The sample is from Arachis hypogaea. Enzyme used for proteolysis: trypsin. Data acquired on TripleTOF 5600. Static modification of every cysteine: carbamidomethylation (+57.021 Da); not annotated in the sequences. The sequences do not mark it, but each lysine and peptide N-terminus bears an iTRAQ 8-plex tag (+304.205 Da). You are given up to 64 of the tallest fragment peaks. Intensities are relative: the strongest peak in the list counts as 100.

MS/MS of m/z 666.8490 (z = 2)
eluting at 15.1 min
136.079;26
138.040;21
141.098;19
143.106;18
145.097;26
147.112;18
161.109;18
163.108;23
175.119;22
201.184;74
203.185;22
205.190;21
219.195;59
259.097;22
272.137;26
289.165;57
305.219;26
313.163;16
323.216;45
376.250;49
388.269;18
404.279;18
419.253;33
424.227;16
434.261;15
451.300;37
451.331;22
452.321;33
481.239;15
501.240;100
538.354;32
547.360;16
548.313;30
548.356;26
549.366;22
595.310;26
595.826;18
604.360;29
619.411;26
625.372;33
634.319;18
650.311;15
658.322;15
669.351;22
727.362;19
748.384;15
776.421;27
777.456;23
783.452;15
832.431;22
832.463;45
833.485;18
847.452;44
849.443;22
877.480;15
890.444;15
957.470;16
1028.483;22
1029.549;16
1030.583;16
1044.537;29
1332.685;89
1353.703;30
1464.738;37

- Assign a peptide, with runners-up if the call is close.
  ALDIDPDNR
Conf.: confident
Close rivals: -

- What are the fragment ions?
  175.119: y1 | 289.165: y2 | 501.240: y4 | 957.470: y8 | 376.250: b1 | 604.360: b3 | 832.463: b5 | 1044.537: b7 | 272.137: y2-NH3